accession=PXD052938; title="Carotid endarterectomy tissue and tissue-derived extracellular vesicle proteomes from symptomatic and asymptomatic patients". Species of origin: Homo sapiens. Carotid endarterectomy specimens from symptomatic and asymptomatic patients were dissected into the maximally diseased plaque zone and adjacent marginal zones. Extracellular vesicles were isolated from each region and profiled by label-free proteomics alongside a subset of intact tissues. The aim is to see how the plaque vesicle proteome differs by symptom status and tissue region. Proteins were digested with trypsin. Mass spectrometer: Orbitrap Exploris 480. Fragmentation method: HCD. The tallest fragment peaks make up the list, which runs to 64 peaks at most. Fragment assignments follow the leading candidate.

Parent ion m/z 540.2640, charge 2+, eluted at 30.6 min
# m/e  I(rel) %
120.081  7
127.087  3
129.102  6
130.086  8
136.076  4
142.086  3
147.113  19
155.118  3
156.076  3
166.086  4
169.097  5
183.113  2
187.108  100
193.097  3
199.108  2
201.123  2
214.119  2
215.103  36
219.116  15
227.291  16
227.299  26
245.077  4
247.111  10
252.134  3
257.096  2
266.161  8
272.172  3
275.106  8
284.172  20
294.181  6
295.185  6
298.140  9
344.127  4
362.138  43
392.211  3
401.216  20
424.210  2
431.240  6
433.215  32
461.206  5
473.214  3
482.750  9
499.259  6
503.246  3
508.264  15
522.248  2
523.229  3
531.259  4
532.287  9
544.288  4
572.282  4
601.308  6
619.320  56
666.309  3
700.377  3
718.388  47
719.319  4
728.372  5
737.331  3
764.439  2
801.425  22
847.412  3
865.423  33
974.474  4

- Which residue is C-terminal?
  K, that is, lysine.

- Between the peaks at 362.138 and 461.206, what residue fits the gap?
  They sit 99.068 apart, and that matches valine (V) (residue mass 99.068).

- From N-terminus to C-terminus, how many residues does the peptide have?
  It has 9 residues.

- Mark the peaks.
  - imm(F), 120.081
- y1-H2O, 129.102
- y1-NH3, 130.086
- y1, 147.113
- a2, 187.108
- b2, 215.103
- int VM[Oxidation]-CO, 219.116
- int VM[Oxidation], 247.111
- y2-H2O, 266.161
- y2, 284.172
- b3-CH4SO, 298.140
- b3-H2O, 344.127
- b3, 362.138
- y7-CH4SO^2, 401.216
- y7-H2O^2, 424.210
- y3, 431.240
- y7^2, 433.215
- b4, 461.206
- int STFH, 473.214
- y8^2, 482.750
- precursor-CH4SO^2, 508.264
- precursor-H2O^2, 531.259
- y4, 532.287
- y5-H2O, 601.308
- y5, 619.320
- y6-H2O, 700.377
- y6, 718.388
- y7-CH4SO, 801.425
- y7-H2O, 847.412
- y7, 865.423

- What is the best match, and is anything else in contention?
  DVM[Oxidation]VSTFHK (confidence 99%)

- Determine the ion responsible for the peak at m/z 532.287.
  The ion observed at m/z 532.287 is y4. It represents the last 4 residues (TFHK), charge 1+.